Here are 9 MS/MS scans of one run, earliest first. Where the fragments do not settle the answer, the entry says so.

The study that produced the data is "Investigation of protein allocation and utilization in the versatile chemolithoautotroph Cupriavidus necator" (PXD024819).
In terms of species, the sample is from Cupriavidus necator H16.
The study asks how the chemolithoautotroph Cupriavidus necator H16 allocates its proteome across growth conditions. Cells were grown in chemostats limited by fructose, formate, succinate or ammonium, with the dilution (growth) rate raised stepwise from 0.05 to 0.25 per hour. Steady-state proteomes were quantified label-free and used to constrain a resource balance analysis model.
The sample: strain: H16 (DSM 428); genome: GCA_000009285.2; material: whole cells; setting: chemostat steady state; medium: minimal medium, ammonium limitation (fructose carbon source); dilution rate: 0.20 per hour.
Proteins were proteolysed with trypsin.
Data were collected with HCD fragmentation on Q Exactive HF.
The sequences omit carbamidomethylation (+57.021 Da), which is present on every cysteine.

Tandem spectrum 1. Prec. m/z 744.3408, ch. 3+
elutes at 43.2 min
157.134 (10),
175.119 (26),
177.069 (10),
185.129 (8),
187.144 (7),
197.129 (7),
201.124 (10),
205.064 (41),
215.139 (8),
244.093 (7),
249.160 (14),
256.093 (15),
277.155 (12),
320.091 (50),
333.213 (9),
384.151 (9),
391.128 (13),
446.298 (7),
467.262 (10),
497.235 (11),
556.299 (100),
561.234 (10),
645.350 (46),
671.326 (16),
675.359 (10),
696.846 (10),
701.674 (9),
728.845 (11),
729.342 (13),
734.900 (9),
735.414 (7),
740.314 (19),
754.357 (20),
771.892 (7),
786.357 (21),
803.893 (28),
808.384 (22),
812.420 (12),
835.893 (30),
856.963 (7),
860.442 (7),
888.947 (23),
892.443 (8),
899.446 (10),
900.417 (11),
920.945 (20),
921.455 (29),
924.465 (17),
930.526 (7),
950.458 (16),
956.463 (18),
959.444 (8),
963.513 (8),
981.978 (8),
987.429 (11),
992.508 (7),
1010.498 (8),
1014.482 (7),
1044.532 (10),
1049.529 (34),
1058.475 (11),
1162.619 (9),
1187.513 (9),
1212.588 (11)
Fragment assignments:
* 175.119 = y1 +R
* 556.299 = y4 +PFH
* 671.326 = y5 +D
* 808.384 = y6 +H
* 992.508 = y8 +AL
* 1049.529 = y9 +G
* 1162.619 = y10 +L
* 728.845 = y12 2+ +MM(diox)
* 786.357 = y13 2+ +D
* 835.893 = y14 2+ +V
* 892.443 = y15 2+ +L
* 920.945 = y16 2+ +G
* 956.463 = y17 2+ +A
* 205.064 = b2 +M(ox)G
* 320.091 = b3 +D
* 391.128 = b4 +A
* 561.234 = b6 +GL
* 256.093 = b3-CH4SO
* 384.151 = b5-CH4SO
* 497.235 = b6-CH4SO
* 177.069 = a2
* 157.134 = internal-AL-CO
* 185.129 = internal-AL
* 244.093 = internal-GDA
* 729.342 = y12 2+ iso1
Putative peptide: M(ox)GDAGLVDMM(diox)LGALHDPFHR
Est. probability: 45%
Lower-ranked matches: M(ox)GDAGLVDM(diox)MLGALHDPFHR [45%]

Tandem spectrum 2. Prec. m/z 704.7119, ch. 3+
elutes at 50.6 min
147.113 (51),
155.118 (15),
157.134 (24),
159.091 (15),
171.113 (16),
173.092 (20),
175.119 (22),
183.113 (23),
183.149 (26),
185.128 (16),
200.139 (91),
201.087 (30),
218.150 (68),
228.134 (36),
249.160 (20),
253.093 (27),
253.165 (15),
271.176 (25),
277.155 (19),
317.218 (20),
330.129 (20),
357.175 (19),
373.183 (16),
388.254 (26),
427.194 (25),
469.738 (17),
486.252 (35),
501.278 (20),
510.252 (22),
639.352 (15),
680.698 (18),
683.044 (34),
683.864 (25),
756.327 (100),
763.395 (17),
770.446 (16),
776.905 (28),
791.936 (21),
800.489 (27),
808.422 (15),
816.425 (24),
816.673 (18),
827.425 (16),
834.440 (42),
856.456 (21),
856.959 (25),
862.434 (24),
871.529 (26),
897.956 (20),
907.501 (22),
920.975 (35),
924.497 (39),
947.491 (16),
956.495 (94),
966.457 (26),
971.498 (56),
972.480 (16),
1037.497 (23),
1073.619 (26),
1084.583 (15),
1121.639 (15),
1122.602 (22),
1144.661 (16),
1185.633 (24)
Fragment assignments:
* 147.113 = y1 +K
* 218.150 = y2 +A
* 317.218 = y3 +V
* 388.254 = y4 +A
* 763.395 = y7 +IM(ox)D
* 834.440 = y8 +A
* 971.498 = y9 +H
* 486.252 = y9 2+
* 1084.583 = y10 +L
* 1185.633 = y11 +T
* 791.936 = y15 2+
* 856.456 = y16 2+ +E
* 920.975 = y17 2+ +E
* 956.495 = y18 2+ +A
* 680.698 = y19 3+ +K
* 200.139 = b2 +AK
* 271.176 = b3 +A
* 827.425 = b8
* 639.352 = b12 2+
* 862.434 = b16 2+
* 897.956 = b17 2+ +A
* 947.491 = b18 2+ +V
* 816.425 = y8-H2O
* 907.501 = y9-CH4SO
* 924.497 = y18-CH4SO 2+
* 183.113 = b2-NH3
* 253.165 = b3-H2O
* 683.044 = p-CH4SO 3+
* 157.134 = internal-AL-CO
* 171.113 = internal-AV
* 173.092 = internal-AE-CO
* 185.128 = internal-AL
* 201.087 = internal-AE
* 228.134 = internal-LN
* 330.129 = internal-AEE
* 357.175 = internal-DAVA
* 856.959 = y16 2+ iso1
Putative peptide: AKAEEALNVTLHAIM(ox)DAVAK via the M+1 peak
Est. probability: 99%

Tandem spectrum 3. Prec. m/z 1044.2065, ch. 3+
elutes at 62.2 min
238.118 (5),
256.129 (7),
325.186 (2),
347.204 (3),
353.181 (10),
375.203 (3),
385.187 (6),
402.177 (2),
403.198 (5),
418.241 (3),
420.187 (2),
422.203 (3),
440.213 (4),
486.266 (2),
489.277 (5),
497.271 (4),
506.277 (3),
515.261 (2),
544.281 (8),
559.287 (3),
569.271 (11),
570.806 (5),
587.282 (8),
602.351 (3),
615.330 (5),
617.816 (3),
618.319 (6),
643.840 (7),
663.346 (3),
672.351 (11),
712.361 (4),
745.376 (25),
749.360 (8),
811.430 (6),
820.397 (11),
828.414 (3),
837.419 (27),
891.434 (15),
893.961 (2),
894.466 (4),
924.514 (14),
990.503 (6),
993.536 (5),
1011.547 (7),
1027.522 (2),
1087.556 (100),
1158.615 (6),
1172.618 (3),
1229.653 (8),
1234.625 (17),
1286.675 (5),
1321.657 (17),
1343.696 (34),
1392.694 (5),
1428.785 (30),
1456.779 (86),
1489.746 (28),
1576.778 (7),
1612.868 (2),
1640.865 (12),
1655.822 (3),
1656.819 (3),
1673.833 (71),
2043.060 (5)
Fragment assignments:
* 347.204 = y3 +TAR
* 418.241 = y4 +A
* 489.277 = y5 +A
* 618.319 = y6 +E
* 749.360 = y7 +M
* 820.397 = y8 +A
* 891.434 = y9 +A
* 990.503 = y10 +V
* 1087.556 = y11 +P
* 544.281 = y11 2+
* 1234.625 = y12 +F
* 617.816 = y12 2+
* 1321.657 = y13 +S
* 1392.694 = y14 +A
* 1489.746 = y15 +P
* 745.376 = y15 2+
* 1576.778 = y16 +S
* 1673.833 = y17 +P
* 837.419 = y17 2+
* 893.961 = y18 2+ +L
* 486.266 = b4
* 712.361 = b6 +PE
* 811.430 = b7 +V
* 924.514 = b8 +I
* 1011.547 = b9 +S
* 506.277 = b9 2+
* 1158.615 = b10 +F
* 1229.653 = b11 +A
* 615.330 = b11 2+
* 1286.675 = b12 +G
* 643.840 = b12 2+
* 1343.696 = b13 +G
* 672.351 = b13 2+
* 1456.779 = b14 +L
* 1640.865 = b16 +PS
* 2043.060 = b20
* 1655.822 = y17-H2O
* 828.414 = y17-H2O 2+
* 993.536 = b9-H2O
* 497.271 = b9-H2O 2+
* 570.806 = b10-H2O 2+
* 663.346 = b13-H2O 2+
* 1428.785 = a14
* 1612.868 = a16
* 238.118 = internal-SPA-H2O
* 256.129 = internal-SPA
* 325.186 = internal-GGLP
* 353.181 = internal-PSPA
* 403.198 = internal-PASF
* 440.213 = internal-PSPAS
* 587.282 = internal-PSPASF
* 894.466 = y18 2+ iso1
* 1656.819 = y17-H2O iso1
Putative peptide: VTERPEVISFAGGLPSPASFPVAAMEAATAR via the M+1 peak
Est. probability: 99%

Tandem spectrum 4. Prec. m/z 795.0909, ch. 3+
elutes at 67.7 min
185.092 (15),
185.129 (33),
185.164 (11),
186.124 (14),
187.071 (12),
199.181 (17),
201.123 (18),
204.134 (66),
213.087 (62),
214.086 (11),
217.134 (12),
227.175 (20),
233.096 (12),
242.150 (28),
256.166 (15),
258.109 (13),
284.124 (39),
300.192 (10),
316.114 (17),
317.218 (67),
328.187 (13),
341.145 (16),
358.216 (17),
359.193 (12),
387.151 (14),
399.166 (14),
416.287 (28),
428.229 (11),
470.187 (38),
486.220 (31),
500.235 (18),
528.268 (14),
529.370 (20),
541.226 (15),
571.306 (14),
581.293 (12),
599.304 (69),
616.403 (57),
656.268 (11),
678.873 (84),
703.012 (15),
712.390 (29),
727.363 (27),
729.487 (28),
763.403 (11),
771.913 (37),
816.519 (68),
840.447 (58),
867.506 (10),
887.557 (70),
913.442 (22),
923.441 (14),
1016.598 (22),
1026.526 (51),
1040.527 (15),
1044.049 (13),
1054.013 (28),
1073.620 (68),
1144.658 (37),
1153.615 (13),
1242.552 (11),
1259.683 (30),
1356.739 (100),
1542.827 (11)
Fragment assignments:
* 204.134 = y2 +GK
* 317.218 = y3 +I
* 416.287 = y4 +V
* 529.370 = y5 +L
* 616.403 = y6 +S
* 729.487 = y7 +L
* 816.519 = y8 +S
* 887.557 = y9 +A
* 1016.598 = y10 +E
* 1073.620 = y11 +G
* 1144.658 = y12 +A
* 1259.683 = y13 +D
* 1356.739 = y14 +P
* 678.873 = y14 2+
* 1542.827 = y15 +W
* 771.913 = y15 2+
* 185.129 = b2 +IA
* 256.166 = b3 +A
* 500.235 = b5 +ED
* 599.304 = b6 +V
* 712.390 = b7 +L
* 840.447 = b8 +Q
* 1026.526 = b9 +W
* 186.124 = y2-H2O
* 300.192 = y3-NH3
* 763.403 = y15-NH3 2+
* 581.293 = b6-H2O
* 571.306 = a6
* 185.092 = internal-PD-CO
* 187.071 = internal-DA
* 201.123 = internal-SL
* 213.087 = internal-PD
* 242.150 = internal-LQ
* 258.109 = internal-AGE
* 284.124 = internal-PDA
* 316.114 = internal-AED
* 328.187 = internal-DVL
* 341.145 = internal-PDAG
* 359.193 = internal-ASLS
* 387.151 = internal-AAED
* 399.166 = internal-WPD
* 428.229 = internal-LQW
* 470.187 = internal-PDAGE
* 541.226 = internal-PDAGEA
Putative peptide: IAAEDVLQWPDAGEASLSLVIGK via the M+1 peak
Est. probability: 99%

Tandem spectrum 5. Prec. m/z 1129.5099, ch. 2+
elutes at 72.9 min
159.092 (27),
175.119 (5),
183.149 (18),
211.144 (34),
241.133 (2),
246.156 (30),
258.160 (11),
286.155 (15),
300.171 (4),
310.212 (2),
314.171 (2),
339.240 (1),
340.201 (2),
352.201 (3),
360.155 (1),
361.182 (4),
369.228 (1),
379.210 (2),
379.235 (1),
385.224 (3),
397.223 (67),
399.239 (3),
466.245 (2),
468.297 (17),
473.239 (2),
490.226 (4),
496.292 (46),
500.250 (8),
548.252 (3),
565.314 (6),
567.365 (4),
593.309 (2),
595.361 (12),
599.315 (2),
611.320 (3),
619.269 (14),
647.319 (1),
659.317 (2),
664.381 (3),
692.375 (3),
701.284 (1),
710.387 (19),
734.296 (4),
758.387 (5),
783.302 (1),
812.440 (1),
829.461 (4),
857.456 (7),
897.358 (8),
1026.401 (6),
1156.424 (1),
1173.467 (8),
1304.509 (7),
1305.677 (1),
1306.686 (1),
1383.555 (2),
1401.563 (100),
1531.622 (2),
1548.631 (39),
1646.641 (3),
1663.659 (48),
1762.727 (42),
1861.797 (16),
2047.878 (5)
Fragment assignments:
* 175.119 = y1 +R
* 246.156 = y2 +A
* 361.182 = y3 +D
* 490.226 = y4 +E
* 619.269 = y5 +E
* 734.296 = y6 +D
* 897.358 = y7 +Y
* 1026.401 = y8 +E
* 1173.467 = y9 +F
* 1304.509 = y10 +M
* 1401.563 = y11 +P
* 701.284 = y11 2+
* 1548.631 = y12 +F
* 1663.659 = y13 +D
* 1762.727 = y14 +V
* 1861.797 = y15 +V
* 2047.878 = y16 +W
* 211.144 = b2 +PL
* 397.223 = b3 +W
* 496.292 = b4 +V
* 595.361 = b5 +V
* 710.387 = b6 +D
* 857.456 = b7 +F
* 1383.555 = y11-H2O
* 1646.641 = y13-NH3
* 379.210 = b3-H2O
* 692.375 = b6-H2O
* 183.149 = a2
* 369.228 = a3
* 468.297 = a4
* 567.365 = a5
* 829.461 = a7
* 258.160 = internal-WV-CO
* 286.155 = internal-WV
* 300.171 = internal-LW
* 314.171 = internal-VVD
* 360.155 = internal-DFP
* 385.224 = internal-WVV
* 399.239 = internal-LWV
* 500.250 = internal-WVVD
* 783.302 = internal-PMFEYD
* 159.092 = immonium W
Putative peptide: PLWVVDFPMFEYDEEDAR
Est. probability: 99%

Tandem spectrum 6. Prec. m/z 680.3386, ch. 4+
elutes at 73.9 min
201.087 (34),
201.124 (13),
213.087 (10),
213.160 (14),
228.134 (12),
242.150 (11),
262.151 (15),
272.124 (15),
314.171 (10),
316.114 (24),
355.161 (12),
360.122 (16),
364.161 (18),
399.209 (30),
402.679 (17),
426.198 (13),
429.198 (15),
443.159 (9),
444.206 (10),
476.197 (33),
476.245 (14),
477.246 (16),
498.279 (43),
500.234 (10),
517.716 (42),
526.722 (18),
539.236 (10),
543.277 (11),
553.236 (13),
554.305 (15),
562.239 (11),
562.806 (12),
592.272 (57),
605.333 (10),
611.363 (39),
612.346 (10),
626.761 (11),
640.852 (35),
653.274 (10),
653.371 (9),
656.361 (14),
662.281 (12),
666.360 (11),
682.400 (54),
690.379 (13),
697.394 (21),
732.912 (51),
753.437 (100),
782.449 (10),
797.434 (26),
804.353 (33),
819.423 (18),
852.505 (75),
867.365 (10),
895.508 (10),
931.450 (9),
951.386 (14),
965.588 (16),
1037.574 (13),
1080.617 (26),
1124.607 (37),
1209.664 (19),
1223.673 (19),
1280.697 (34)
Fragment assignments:
* 399.209 = y3 +SHR
* 498.279 = y4 +V
* 611.363 = y5 +I
* 682.400 = y6 +A
* 753.437 = y7 +A
* 852.505 = y8 +V
* 965.588 = y9 +I
* 1080.617 = y10 +D
* 1209.664 = y11 +E
* 605.333 = y11 2+
* 1280.697 = y12 +A
* 640.852 = y12 2+
* 697.394 = y13 2+ +I
* 732.912 = y14 2+ +A
* 797.434 = y15 2+ +E
* 364.161 = b3 +PEH
* 477.246 = b4 +I
* 592.272 = b5 +D
* 804.353 = b7 +PD
* 402.679 = b7 2+
* 951.386 = b8 +M(ox)
* 476.197 = b8 2+
* 526.722 = b9 2+ +T
* 562.239 = b10 2+ +A
* 626.761 = b11 2+ +E
* 662.281 = b12 2+ +A
* 517.716 = b9-H2O 2+
* 553.236 = b10-H2O 2+
* 653.274 = b12-H2O 2+
* 867.365 = b16-H2O 2+
* 201.087 = internal-AE
* 213.087 = internal-DP
* 213.160 = internal-IV
* 242.150 = internal-VAA
* 272.124 = internal-AEA
* 314.171 = internal-EAI
* 316.114 = internal-AED
* 360.122 = internal-PDM(ox)
* 429.198 = internal-IAED
Putative peptide: PEHIDPDM(ox)TAEAIAEDIVAAIVSHR via the M+2 peak
Est. probability: 99%

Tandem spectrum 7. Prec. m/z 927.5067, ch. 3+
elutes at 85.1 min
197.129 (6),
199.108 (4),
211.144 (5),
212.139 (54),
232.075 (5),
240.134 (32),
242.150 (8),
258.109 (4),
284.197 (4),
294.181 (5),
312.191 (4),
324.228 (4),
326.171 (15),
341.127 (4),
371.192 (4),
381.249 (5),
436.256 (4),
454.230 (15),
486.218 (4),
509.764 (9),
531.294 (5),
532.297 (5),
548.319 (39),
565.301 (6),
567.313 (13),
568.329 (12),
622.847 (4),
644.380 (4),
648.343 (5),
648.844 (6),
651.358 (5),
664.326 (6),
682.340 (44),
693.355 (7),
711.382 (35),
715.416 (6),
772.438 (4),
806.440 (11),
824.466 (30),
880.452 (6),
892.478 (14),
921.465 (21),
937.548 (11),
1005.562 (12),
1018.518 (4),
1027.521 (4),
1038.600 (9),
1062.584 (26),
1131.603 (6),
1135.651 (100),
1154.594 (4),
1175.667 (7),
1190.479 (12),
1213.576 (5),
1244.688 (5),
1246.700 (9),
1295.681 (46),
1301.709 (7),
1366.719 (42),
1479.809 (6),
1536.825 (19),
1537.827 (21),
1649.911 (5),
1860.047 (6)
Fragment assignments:
* 548.319 = y4
* 711.382 = y5 +Y
* 824.466 = y6 +L
* 937.548 = y7 +I
* 1038.600 = y8 +T
* 1135.651 = y9 +P
* 568.329 = y9 2+
* 1295.681 = y10 +C
* 648.343 = y10 2+
* 1366.719 = y11 +A
* 1479.809 = y12 +I
* 1536.825 = y13 +G
* 1649.911 = y14 +L
* 1860.047 = y16 +PL
* 240.134 = b2 +(+26)-NV
* 436.256 = b4 +PV
* 565.301 = b5 +E
* 693.355 = b6 +Q
* 806.440 = b7 +L
* 921.465 = b8 +D
* 1018.518 = b9 +P
* 1131.603 = b10 +L
* 1244.688 = b11 +L
* 1301.709 = b12 +G
* 531.294 = y4-NH3
* 212.139 = a2
* 197.129 = internal-VP
* 199.108 = internal-PT
* 211.144 = internal-PL
* 232.075 = internal-AC
* 242.150 = internal-QL
* 258.109 = internal-EQ
* 284.197 = internal-LLG
* 294.181 = internal-PTI-H2O
* 312.191 = internal-PTI
* 324.228 = internal-PLL
* 326.171 = internal-PVE
* 371.192 = internal-EQL
* 381.249 = internal-PLLG
* 454.230 = internal-PVEQ
* 486.218 = internal-EQLD
* 567.313 = internal-PVEQL
* 682.340 = internal-PVEQLD
* 648.844 = y10 2+ iso1
* 1537.827 = y13 iso1
Putative peptide: (+26)-NVPVEQLDPLLGIACPTILYPYLR
Est. probability: 65%
Lower-ranked matches: anything else [35%]

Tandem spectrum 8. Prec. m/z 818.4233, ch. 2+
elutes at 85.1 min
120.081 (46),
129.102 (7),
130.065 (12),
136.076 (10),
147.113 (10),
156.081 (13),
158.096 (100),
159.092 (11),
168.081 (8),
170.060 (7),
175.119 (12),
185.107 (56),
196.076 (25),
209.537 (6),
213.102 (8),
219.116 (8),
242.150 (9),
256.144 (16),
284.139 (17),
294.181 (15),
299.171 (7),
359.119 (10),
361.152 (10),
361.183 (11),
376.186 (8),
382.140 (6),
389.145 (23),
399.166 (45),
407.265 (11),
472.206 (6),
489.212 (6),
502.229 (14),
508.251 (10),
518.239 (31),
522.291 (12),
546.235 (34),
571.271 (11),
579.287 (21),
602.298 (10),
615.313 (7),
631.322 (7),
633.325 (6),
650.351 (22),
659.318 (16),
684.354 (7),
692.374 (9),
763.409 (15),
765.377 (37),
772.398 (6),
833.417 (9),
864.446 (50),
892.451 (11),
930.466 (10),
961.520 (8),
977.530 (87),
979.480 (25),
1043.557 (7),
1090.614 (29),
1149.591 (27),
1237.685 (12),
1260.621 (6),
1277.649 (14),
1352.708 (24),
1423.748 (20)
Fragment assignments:
* 147.113 = y1 +K
* 294.181 = y2 +F
* 407.265 = y3 +L
* 522.291 = y4 +D
* 650.351 = y5 +Q
* 765.377 = y6 +D
* 864.446 = y7 +V
* 977.530 = y8 +L
* 1090.614 = y9 +I
* 1237.685 = y10 +F
* 1352.708 = y11 +D
* 1423.748 = y12 +A
* 213.102 = b1 +(+26)-W
* 284.139 = b2 +A
* 399.166 = b3 +D
* 546.235 = b4 +F
* 659.318 = b5 +I
* 772.398 = b6 +L
* 129.102 = y1-H2O
* 633.325 = y5-NH3
* 185.107 = a1
* 256.144 = a2
* 518.239 = a4
* 631.322 = a5
* 359.119 = internal-DQD
* 376.186 = internal-DFI
* 472.206 = internal-DQDL
* 120.081 = immonium F
* 159.092 = immonium W
Putative peptide: (+26)-WADFILVDQDLFK
Est. probability: 85%
Lower-ranked matches: anything else [15%]

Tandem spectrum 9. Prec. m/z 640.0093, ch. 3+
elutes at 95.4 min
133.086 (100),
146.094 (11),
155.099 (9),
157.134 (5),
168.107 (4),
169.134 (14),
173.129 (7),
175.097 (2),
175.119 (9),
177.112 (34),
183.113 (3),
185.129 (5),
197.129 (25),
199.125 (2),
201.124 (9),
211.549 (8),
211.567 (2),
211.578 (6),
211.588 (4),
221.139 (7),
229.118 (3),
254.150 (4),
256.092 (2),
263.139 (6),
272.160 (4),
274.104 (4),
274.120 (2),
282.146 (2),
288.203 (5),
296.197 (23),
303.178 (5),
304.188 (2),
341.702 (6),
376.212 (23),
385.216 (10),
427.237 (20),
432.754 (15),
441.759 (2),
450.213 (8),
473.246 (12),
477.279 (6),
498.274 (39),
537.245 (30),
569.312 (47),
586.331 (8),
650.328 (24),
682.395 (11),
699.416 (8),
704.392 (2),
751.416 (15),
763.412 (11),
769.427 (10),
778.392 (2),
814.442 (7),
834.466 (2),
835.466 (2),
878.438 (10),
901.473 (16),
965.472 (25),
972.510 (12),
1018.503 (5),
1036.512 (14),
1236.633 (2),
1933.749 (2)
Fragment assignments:
* 175.119 = y1 +R
* 303.178 = y2 +Q
* 450.213 = y3 +M(ox)
* 537.245 = y4 +S
* 650.328 = y5 +L
* 763.412 = y6 +L
* 878.438 = y7 +D
* 965.472 = y8 +S
* 1036.512 = y9 +A
* 1236.633 = y11 +SI
* 197.129 = b2 +(+26)-VA
* 296.197 = b3 +V
* 427.237 = b4 +M
* 498.274 = b5 +A
* 569.312 = b6 +A
* 682.395 = b7 +I
* 769.427 = b8 +S
* 473.246 = y4-CH4SO
* 586.331 = y5-CH4SO
* 699.416 = y6-CH4SO
* 814.442 = y7-CH4SO
* 901.473 = y8-CH4SO
* 972.510 = y9-CH4SO
* 1018.503 = y9-H2O
* 751.416 = b8-H2O
* 169.134 = a2
* 157.134 = internal-AI-CO
* 173.129 = internal-IS-CO
* 183.113 = internal-IS-H2O
* 185.129 = internal-AI
* 201.124 = internal-IS
* 229.118 = internal-DL
* 254.150 = internal-AIS-H2O
* 256.092 = internal-ASD-H2O
* 272.160 = internal-AIS
* 274.104 = internal-ASD
* 274.120 = internal-MAA
Putative peptide: (+26)-VAVMAAISIASDLLSM(ox)QR
Est. probability: 90%